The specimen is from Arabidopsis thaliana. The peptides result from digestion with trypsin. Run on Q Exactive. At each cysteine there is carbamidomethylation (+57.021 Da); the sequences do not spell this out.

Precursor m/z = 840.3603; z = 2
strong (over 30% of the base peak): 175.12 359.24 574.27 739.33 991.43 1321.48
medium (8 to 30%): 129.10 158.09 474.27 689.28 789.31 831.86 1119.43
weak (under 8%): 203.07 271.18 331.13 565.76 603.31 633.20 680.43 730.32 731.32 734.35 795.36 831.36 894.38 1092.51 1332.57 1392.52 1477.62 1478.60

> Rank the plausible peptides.
  SDQSDRPCMEDALR, probability 0.99

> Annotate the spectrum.
359.24,y3
991.43,y8
175.12,y1
739.33,y12++
574.27,y9++
1321.48,b11
689.28,b6
474.27,y4
831.86,precursor-NH3++
158.09,y1-NH3
203.07,b2
1392.52,b12
1332.57,y11-NH3
331.13,b3
734.35,y6
271.18,y2-NH3
565.76,y9-NH3++
831.36,precursor-H2O++
730.32,y12-H2O++
894.38,y7
603.31,y5

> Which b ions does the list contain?
b2, b3, b6, b11 and b12.

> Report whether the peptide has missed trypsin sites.
The peptide contains none.

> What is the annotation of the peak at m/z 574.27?
The ion observed at m/z 574.27 is y9++. It represents the last 9 residues (RPCMEDALR), charge 2+.